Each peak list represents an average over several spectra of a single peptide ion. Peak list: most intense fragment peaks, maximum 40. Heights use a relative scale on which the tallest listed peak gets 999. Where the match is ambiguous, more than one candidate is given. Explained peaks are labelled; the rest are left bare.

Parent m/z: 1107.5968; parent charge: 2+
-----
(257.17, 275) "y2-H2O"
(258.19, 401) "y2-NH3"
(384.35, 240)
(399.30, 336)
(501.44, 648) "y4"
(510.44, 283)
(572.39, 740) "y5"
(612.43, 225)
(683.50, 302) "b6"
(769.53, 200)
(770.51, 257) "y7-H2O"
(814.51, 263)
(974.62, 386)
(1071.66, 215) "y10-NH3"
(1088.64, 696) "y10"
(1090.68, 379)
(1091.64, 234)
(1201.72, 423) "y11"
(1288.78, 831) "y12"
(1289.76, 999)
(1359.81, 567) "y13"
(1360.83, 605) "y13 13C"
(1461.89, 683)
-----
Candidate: ILVLDEATASIDNATDAILQK
Assignment confidence: 0.90
Modified residues: none
Bond coverage: 7 of 20

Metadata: Taxon: Zea mays. The technique used to fragment the peptides was HCD. Expect fragment mass errors of up to 0.5 m/z.